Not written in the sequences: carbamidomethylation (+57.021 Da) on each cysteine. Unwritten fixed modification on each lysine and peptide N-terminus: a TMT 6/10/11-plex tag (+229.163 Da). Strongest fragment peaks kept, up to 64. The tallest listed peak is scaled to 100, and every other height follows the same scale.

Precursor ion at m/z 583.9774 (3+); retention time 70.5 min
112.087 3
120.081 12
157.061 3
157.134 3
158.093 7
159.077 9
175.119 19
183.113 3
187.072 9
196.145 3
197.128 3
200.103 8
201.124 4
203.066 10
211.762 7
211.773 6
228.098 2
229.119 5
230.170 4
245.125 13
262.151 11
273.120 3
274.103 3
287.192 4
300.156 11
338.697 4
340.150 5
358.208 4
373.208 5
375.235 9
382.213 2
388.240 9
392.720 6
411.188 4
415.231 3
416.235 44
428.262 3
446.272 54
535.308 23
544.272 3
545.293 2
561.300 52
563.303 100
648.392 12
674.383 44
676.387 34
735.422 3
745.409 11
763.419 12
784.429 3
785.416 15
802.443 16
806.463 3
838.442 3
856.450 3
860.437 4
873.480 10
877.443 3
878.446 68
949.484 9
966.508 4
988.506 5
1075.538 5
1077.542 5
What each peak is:
ion	m/z
y1 +R	175.119
b2 +AD	416.235
b3 +F	563.303
b4 +L	676.387
y1-NH3	158.093
y2-NH3	273.120
b3-H2O	545.293
a2	388.240
a3	535.308
a4	648.392
immonium R-NH3	112.087
immonium F	120.081
cleaved tag	230.170
What it could be:
  ADFLQQAETARDR, probable, 90%
Intensity explained: 36%
Backbone bonds with an ion: 4 of 12
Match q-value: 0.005
Precursor neutral mass: 1748.910 Da
Likely also present: GEFLSDAQLDALSR (3+, m/z 584.31): y2 262.151, y3 375.235, y4 446.272, y5 561.300, y6 674.383, b5 763.419, y7 802.443, y8 873.480, b6 878.446, b7 949.484, y9 988.506, y10 1075.538, b8 1077.542

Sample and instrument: The sample is from Synechococcus elongatus PCC 7942 = FACHB-805. Recorded for this sample: strain: PCC 7942; method: TMT labelling, nanoLC-MS/MS Q Exactive HF-X, HCD DDA; mixed conditions: uninduced, 2 h induced, 4 h induced degron system (3 replicates each). The sample was digested using trypsin.